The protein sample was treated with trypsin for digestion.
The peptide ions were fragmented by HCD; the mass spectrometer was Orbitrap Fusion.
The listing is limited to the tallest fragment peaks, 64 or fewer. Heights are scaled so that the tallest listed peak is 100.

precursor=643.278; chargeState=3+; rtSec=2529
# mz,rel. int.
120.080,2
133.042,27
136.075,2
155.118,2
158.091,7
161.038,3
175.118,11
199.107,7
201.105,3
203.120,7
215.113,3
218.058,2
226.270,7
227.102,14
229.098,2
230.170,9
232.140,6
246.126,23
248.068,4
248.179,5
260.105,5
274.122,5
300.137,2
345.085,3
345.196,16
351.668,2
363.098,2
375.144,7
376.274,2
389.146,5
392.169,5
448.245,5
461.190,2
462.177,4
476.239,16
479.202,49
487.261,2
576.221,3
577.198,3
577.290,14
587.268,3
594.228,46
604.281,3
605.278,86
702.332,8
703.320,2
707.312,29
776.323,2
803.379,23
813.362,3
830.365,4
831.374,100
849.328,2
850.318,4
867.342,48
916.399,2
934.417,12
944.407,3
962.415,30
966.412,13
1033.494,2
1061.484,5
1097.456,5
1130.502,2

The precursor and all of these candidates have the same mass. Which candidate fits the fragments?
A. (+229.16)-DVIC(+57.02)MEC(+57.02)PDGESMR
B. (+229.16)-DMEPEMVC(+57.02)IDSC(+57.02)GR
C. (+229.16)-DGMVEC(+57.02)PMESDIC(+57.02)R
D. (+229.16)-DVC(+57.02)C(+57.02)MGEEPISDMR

(+229.16)-DMEPEMVC(+57.02)IDSC(+57.02)GR, choice B. b and y ions matched in the spectrum: 2 for A, 16 for B, 2 for C and 2 for D.

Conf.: 99%
Identified fragments: 831.37 b5 | 605.28 b3 | 479.20 y4 | 867.34 y7 | 594.23 y5 | 962.42 b6 | 707.31 y6 | 133.04 imm(C(cam)) | 803.38 a5 | 246.13 int(C(+57.02)I-CO) | 345.20 b1 | 476.24 b2 | 227.10 int(EP) | 966.41 y8 | 934.42 a6 | 175.12 y1 | 230.17 tag ion | 702.33 b4 | 158.09 y1-NH3 | 375.14 y3-NH3 | 199.11 int(EP-CO) | 232.14 y2 | 1097.46 y9 | 448.25 a2 | 389.15 int(C(+57.02)ID) | 274.12 int(C(+57.02)I) | 392.17 y3 | 1061.48 b7 | 260.11 int(VC(+57.02)) | 850.32 y7-NH3 | 248.07 int(SC(+57.02)) | 462.18 y4-NH3 | 813.36 b5-H2O | 345.09 int(DSC(+57.02)-H2O) | 944.41 b6-H2O | 576.22 y5-H2O | 587.27 b3-H2O | 577.20 y5-NH3 | 215.11 y2-NH3 | 461.19 y4-H2O | 849.33 y7-H2O | 1033.49 a7 | 218.06 int(C(+57.02)G) | 363.10 int(DSC(+57.02))